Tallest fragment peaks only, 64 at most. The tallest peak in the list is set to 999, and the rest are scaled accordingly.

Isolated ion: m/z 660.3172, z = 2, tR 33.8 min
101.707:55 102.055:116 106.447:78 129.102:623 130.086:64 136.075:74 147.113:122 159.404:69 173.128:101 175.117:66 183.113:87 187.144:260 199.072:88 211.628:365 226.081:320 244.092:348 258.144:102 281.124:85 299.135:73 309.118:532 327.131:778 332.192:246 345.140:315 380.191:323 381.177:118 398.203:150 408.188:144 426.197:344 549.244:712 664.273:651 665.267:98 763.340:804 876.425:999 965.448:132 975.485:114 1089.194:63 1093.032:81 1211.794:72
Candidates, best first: {"ENTVIVDGC(cam)GQK": "near certain"}
Modifications: carbamidomethylation on C9; Calculated monoisotopic mass: 1318.6187 Da; Mass error: +0.9 ppm; Explained intensity: 68%; Cleavages seen: 8 of 11; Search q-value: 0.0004; Residues the ladder does not order: E1-N2, G8-C9, G10-Q11
Peak identities: 147.113 [y_1+] | 332.192 [y_3+] | 549.244 [y_5+] | 664.273 [y_6+] | 763.340 [y_7+] | 876.425 [y_8+] | 975.485 [y_9+] | 244.092 [b_2+] | 345.140 [b_3+] | 129.102 [y_1-H2O+] | 130.086 [y_1-NH3+] | 258.144 [y_2-NH3+] | 226.081 [b_2-H2O+] | 327.131 [b_3-H2O+] | 426.197 [b_4-H2O+] | 102.055 [a_1+]

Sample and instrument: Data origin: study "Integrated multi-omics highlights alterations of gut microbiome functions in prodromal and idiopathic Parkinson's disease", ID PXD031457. The peptides come from proteins digested with trypsin. Source instrument: Q Exactive HF.